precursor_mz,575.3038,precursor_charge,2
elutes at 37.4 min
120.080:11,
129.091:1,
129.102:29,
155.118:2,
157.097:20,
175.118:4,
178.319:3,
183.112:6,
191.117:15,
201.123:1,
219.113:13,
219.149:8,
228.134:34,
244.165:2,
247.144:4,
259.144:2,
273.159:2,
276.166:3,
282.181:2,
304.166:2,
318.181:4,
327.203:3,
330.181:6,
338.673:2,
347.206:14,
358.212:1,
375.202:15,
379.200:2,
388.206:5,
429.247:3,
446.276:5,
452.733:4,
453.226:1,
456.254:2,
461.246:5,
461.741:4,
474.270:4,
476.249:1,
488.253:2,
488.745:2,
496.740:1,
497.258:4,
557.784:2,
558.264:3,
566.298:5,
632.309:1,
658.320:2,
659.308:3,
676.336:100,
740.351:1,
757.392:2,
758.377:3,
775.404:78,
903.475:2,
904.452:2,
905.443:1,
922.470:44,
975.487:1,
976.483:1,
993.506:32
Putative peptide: GVAFVTNNATR
Probability: 99%
Modified residues: none; Elemental formula: C49H80N16O16; Calculated mass: 1148.5938 Da; Error: -0.7 ppm; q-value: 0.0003
Identified fragments:
175.118	y1+
276.166	y2+
347.206	y3+
461.246	y4+
676.336	y6+
338.673	y6++
775.404	y7+
388.206	y7++
922.470	y8+
461.741	y8++
993.506	y9+
497.258	y9++
157.097	b2+
228.134	b3+
375.202	b4+
474.270	b5+
975.487	b10+
558.264	y5-NH3+
658.320	y6-H2O+
659.308	y6-NH3+
757.392	y7-H2O+
758.377	y7-NH3+
379.200	y7-H2O++
905.443	y8-NH3+
452.733	y8-H2O++
453.226	y8-NH3++
976.483	y9-NH3+
488.253	y9-H2O++
488.745	y9-NH3++
129.102	a2+
446.276	a5+
566.298	precursor-H2O++
183.112	int(VT-H2O)
191.117	int(AF-CO)
201.123	int(VT)
219.113	int(AF)
219.149	int(FV-CO)
247.144	int(FV)
318.181	int(VAF)
120.080	F immonium

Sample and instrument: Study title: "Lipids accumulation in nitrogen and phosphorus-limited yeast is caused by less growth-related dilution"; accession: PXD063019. Organisms in this study: Yarrowia lipolytica and Rhodotorula toruloides. Recorded for this sample: strain: IFO0880; material: cells; method: label-free data-dependent acquisition, Orbitrap Fusion Lumos. The protease here was trypsin. The data were collected using HCD fragmentation.